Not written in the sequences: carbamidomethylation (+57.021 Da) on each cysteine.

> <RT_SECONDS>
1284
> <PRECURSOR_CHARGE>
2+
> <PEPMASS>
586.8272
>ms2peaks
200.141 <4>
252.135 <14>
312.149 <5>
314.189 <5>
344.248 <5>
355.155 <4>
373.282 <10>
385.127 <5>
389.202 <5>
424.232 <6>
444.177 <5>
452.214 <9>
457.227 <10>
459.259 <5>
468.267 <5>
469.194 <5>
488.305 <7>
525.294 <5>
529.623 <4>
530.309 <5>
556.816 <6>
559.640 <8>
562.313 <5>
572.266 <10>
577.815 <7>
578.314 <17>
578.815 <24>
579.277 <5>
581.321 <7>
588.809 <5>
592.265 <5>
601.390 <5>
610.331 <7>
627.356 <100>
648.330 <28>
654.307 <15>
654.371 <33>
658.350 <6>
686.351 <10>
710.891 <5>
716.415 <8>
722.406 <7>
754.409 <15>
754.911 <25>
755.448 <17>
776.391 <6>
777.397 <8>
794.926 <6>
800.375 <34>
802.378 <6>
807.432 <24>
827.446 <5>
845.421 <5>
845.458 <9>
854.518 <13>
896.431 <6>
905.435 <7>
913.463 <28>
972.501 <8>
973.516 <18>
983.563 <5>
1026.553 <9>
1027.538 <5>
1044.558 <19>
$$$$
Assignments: 800.375 b7; 913.463 b8; 578.815 p-NH3²⁺ isotope; 1044.558 y9; 973.516 y8; 578.314 p-NH3²⁺; 457.227 b8²⁺; 373.282 y3; 572.266 b5; 845.458 y7; 1026.553 b9; 716.415 y6; 488.305 y4; 577.815 p-H2O²⁺; 896.431 b8-NH3; 1027.538 y9-NH3; 827.446 y7-H2O; 601.390 y5; 200.141 b2
Best hit: KAQEDLDLIK
Conf.: near certain
Chemical formula: C51H89N13O18; Precursor error: -4.3 ppm; From protein: DnaK suppressor protein (yocK, A0A1G5CMW6); Neutral mass: 1171.640 Da; Residues whose order the peaks leave open: none

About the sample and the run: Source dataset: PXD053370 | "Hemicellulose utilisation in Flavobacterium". The specimen is from Flavobacterium sp. F52. Recorded for this sample: strain: DSM2064 (UW101); material: whole cells; medium: minimal A medium with glucose. The digestion used trypsin. Measurements were performed with Orbitrap Fusion as the instrument.